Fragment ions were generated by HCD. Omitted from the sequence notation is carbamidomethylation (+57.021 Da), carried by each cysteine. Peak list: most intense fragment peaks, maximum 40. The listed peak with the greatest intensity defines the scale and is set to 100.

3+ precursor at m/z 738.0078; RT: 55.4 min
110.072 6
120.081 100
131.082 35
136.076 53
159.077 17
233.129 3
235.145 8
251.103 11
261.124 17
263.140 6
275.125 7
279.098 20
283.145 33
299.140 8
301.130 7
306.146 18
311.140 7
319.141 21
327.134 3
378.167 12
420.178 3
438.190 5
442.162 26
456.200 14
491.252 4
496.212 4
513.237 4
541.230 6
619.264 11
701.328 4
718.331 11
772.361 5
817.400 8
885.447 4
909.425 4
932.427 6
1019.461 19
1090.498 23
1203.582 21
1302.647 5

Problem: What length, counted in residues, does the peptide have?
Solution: Residues: 18.

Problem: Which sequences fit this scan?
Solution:
1. SAFYYDYVLASDVVYHHY, almost certain, 99%

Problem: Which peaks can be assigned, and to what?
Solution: immonium H at 110.072 | immonium F at 120.081 | a2 at 131.082 | immonium Y at 136.076 | b2 at 159.077 | YV-CO internal at 235.145 | YD-CO internal at 251.103 | YV internal at 263.140 | HH internal at 275.125 | YD internal at 279.098 | FY-CO internal at 283.145 | YY-CO internal at 299.140 | y2-H2O at 301.130 | b3 at 306.146 | FY internal at 311.140 | y2 at 319.141 | YY internal at 327.134 | DYV internal at 378.167 | y3-H2O at 438.190 | YYD internal at 442.162 | y3 at 456.200 | DYVL internal at 491.252 | YDYV internal at 541.230 | y4 at 619.264 | y5 at 718.331 | y6 at 817.400 | y7 at 932.427 | y8 at 1019.461 | y9 at 1090.498 | y10 at 1203.582 | y11 at 1302.647

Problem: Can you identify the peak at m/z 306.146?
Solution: The identity of the m/z 306.146 peak is b3: the first 3 residues (SAF), charge 1+.

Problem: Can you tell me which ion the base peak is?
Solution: The peak at m/z 120.081 comes from immonium F, that is, the immonium ion of phenylalanine.